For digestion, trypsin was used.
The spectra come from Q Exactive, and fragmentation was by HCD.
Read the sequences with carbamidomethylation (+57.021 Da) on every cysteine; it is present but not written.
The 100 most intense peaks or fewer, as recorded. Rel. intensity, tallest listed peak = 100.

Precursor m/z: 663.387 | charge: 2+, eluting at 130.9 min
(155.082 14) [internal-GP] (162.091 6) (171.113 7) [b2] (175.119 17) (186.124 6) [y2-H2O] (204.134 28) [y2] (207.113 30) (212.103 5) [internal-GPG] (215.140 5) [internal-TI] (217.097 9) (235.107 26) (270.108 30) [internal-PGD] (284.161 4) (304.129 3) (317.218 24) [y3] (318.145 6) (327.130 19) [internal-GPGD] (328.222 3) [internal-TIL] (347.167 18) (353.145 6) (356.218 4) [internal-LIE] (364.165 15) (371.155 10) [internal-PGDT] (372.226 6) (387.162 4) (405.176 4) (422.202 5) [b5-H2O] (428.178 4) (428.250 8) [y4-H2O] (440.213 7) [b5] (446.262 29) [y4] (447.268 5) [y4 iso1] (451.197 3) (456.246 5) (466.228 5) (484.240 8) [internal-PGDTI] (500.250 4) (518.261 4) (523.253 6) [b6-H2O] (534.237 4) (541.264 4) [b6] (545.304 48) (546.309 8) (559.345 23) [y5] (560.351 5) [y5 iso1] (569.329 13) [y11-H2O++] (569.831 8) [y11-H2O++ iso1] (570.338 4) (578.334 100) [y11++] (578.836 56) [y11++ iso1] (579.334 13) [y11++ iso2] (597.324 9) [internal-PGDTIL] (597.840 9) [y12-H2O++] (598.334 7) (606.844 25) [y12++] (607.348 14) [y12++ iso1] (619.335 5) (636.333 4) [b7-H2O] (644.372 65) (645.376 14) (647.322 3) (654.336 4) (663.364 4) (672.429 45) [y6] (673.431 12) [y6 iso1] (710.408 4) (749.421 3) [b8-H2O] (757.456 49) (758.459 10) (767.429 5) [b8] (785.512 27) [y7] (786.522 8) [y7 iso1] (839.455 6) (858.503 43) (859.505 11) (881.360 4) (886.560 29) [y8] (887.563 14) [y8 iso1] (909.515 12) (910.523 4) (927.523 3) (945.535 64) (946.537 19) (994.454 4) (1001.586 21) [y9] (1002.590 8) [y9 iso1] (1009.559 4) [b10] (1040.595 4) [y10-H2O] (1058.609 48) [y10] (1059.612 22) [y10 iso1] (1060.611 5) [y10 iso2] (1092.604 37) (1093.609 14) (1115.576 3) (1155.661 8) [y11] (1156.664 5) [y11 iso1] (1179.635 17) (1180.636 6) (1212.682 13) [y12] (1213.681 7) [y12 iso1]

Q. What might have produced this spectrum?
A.
1) LGPGDTILIELGK, confident
Likely interfering peptide: FSFSTLVVVGDR [z=2] - 175.119 (y1) | 235.107 (b2) | 347.167 (y3) | 545.304 (y5) | 644.372 (y6) | 757.456 (y7) | 858.503 (y8) | 945.535 (y9) | 1092.604 (y10) | 1179.635 (y11)